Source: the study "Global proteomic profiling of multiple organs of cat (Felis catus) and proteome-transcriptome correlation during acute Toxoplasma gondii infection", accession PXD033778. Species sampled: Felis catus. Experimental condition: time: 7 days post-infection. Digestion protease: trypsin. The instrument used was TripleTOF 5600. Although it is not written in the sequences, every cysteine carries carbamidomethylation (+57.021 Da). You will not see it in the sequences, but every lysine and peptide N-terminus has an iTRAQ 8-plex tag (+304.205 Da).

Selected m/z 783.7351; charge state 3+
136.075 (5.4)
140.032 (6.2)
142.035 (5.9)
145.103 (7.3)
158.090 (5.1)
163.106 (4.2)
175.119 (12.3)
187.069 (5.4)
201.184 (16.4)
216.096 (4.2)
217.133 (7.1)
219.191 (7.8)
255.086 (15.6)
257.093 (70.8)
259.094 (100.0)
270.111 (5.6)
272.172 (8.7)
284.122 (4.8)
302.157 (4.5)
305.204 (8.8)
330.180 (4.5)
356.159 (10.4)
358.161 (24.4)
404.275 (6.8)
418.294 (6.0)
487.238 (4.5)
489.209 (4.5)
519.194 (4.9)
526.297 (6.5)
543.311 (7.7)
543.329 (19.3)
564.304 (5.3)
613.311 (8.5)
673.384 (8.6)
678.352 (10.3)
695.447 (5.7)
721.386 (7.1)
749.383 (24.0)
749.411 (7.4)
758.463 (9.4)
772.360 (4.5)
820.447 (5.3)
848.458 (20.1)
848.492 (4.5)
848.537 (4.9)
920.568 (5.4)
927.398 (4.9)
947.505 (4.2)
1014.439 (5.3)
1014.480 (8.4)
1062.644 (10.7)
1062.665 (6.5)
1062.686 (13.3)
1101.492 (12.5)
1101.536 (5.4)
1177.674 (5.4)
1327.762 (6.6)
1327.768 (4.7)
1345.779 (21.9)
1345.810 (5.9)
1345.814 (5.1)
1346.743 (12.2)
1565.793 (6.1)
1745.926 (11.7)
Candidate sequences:
* VCNAVVTSLSSGQEYQFR, 0.99
Bonds covered: 9 of 17; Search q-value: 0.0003; Taxon: Felis catus; Observed mass: 2348.183 Da; Order not shown by the fragments: V6-L9, S11-E14, Y15-F17
Identified fragments:
136.075	Imm-Y
158.090	y1-NH3+
175.119	y1+
404.275	b1+
564.304	b2+
613.311	y4+
678.352	b3+
749.383	b4+
848.458	b5+
1014.480	y8+
1101.492	y9+